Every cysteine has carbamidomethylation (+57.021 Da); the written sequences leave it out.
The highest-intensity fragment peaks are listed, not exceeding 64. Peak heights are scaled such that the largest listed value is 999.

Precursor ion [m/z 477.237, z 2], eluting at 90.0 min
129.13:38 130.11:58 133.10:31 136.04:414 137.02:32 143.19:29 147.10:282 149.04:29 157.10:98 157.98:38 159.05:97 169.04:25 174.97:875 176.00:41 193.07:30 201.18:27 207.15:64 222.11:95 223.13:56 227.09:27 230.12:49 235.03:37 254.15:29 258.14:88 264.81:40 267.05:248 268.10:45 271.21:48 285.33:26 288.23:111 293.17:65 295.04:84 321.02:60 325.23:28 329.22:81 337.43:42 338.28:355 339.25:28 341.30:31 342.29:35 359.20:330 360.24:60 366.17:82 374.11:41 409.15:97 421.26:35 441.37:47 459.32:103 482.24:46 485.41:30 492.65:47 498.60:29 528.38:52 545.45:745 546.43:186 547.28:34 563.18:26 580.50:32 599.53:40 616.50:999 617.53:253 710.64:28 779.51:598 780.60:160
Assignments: 288.23: y2 +IR, 359.20: y3 +A, 545.45: y4 +W, 616.50: y5 +A, 779.51: y6 +Y, 338.28: b2 +(carb)-MY, 409.15: b3 +A, 157.10: y1-H2O, 271.21: y2-NH3, 341.30: y3-H2O, 342.29: y3-NH3, 528.38: y4-NH3, 147.10: a1, 174.97: b1 or y1, 136.04: imm. Y, 159.05: imm. W, 360.24: y3 M+1, 546.43: y4 M+1, 617.53: y5 M+1, 780.60: y6 M+1
Suggested sequence: (carb)-MYAWAIR
Estimated confidence: 85%
Not ruled out: other 15%
Elemental formula: C44H64N12O10S
Taxon: Methylorubrum extorquens
Precursor neutral mass: 952.459 Da

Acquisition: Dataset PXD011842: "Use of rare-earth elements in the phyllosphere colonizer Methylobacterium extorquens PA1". Species sampled: Methylorubrum extorquens PA1. Conditions of this sample: strain: PA1; material: bacterial cells. Protease used: trypsin. Recorded with HCD fragmentation (instrument: Orbitrap Fusion). The fragment scans are low resolution (about ±0.5 m/z).